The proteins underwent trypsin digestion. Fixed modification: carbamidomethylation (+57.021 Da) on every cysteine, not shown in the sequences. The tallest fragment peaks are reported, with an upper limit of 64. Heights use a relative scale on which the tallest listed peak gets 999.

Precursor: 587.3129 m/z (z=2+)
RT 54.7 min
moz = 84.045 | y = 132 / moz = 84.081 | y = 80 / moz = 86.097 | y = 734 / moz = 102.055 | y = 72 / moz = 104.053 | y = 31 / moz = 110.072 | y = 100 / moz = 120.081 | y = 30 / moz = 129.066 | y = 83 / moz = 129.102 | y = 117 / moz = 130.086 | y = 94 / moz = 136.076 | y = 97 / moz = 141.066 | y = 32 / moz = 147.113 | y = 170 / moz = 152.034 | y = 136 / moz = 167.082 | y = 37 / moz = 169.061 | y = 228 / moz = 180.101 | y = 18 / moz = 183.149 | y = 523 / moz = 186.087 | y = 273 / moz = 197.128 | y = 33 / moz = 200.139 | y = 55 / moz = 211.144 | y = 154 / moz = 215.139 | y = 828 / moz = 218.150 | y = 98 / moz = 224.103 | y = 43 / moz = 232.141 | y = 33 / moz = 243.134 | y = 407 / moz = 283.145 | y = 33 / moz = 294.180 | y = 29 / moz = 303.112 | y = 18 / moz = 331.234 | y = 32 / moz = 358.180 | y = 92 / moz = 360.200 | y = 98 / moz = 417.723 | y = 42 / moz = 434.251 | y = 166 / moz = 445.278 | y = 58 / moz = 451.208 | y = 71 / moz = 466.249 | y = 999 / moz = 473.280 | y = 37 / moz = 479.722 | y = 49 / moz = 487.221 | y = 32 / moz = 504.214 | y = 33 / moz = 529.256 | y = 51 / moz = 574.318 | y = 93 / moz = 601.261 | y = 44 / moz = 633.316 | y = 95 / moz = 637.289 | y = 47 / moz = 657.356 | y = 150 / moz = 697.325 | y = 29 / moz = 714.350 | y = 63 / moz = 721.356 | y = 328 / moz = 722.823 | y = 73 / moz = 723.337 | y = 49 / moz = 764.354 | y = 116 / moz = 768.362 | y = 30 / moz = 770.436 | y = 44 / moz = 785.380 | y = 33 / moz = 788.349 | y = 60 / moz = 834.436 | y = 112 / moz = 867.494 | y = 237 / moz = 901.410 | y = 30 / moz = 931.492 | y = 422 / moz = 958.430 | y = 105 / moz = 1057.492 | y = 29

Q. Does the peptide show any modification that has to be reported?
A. Yes. To be listed: oxidation on M5.

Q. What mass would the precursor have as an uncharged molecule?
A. Take the m/z, subtract 1.00728, multiply what remains by 2, and you get 1172.611 Da.

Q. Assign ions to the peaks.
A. y1 +K = 147.11, y2 +A = 218.15, y3 +L = 331.23, y4 +N = 445.28, y5 +E = 574.32, y6 +M[Oxidation] = 721.36, y7 +I = 834.44, y7^2 = 417.72, y8 +P = 931.49, y8^2 = 466.25, b2 +IE = 243.13, y1-H2O = 129.10, y1-NH3 = 130.09, y2-H2O = 200.14, y6-CH4SO = 657.36, y7-CH4SO = 770.44, y8-CH4SO = 867.49, y8-CH4SO^2 = 434.25, a2 = 215.14, int(PI-CO) = 183.15, int(PI) = 211.14, int(PIM[Oxidation]) = 358.18, int(EPIM[Oxidation]) = 487.22, int(IM[Oxidation]EN) = 504.21, int(PIM[Oxidation]EN) = 601.26, int(PIM[Oxidation]ENL) = 714.35, imm. E-H2O = 84.05, imm. K-NH3 = 84.08, imm. L/I = 86.10, imm. E = 102.06, imm. M = 104.05

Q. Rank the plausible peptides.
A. IEPIM[Oxidation]ENLAK [almost certain]
Probably co-isolated: GQMGNSEVGHMCIGAGR (3+, m/z 587.59): b2 = 186.09, y2 = 232.14, y4 = 360.20, y5 = 473.28, y6 = 633.32, y7 = 764.35, y8 = 901.41, y9 = 958.43